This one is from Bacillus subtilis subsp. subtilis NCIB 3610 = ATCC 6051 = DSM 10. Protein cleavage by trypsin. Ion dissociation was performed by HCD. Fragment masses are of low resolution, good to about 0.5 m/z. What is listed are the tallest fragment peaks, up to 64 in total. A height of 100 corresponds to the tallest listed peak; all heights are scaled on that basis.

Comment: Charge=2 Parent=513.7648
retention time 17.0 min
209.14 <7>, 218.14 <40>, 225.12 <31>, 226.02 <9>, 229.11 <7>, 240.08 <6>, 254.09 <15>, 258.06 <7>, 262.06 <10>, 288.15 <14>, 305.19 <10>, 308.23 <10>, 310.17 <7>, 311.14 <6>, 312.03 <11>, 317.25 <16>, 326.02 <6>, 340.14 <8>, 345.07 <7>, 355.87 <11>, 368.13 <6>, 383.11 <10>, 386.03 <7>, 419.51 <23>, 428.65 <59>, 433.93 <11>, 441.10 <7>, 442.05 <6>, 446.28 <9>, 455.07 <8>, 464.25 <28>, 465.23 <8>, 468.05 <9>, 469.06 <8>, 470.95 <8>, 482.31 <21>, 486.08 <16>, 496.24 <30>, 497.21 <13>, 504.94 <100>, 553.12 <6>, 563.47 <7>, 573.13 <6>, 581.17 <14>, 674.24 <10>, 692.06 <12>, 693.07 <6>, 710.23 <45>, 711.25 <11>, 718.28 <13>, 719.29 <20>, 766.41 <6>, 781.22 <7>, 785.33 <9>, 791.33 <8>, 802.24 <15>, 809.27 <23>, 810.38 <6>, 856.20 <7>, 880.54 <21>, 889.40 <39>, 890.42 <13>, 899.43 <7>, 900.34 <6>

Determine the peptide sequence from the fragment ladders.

With m/z 513.7648 and charge 2+, the precursor has a neutral mass of 1025.515 Da.

Take water plus a proton (19.018) as the start and read the y series from the C-terminus:
y2 218.14: +199.12 = possibly A + K/Q
y3 317.25: +99.11 = V
y4 446.28: +129.03 = E
y6 674.24: +227.96 = possibly D + L/I, or E + V, or M + P, or N + N
y7 802.24: +128.00 = K/Q
y8 889.40: +87.16 = S
From the last y ion to the intact peptide (MH+): 137.12 = H

b series from the N-terminal end, starting value H+ (1.007):
b2 225.12: +224.11 = possibly H + S
b4 482.31: +257.19 = possibly A + W, or C(+57.02) + P, or E + K/Q, or R + T
b5 581.17: +98.86 = V
b6 710.23: +129.06 = E
b7 809.27: +99.04 = V
b8 880.54: +71.27 = A
From the final b ion to the whole peptide (MH+ minus water): 127.97 = K/Q

Between the cleavages of b 482.31 and y 674.24, by the precursor mass: 129.02 = E

The match is the peptide HSQEVEVAK. Its calculated mass is 1025.514 Da. The steps do not tell K from Q, so the letters chosen there are not shown by the ladders.

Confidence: secure
Ions assigned:
- 218.14: y2
- 225.12: b2
- 317.25: y3
- 446.28: y4
- 464.25: b4-H2O
- 482.31: b4
- 504.94: p-H2O(2+)
- 581.17: b5
- 674.24: y6
- 710.23: b6
- 711.25: b6+i
- 785.33: y7-NH3
- 791.33: b7-H2O
- 802.24: y7
- 809.27: b7
- 810.38: b7+i
- 880.54: b8
- 889.40: y8
- 890.42: y8+i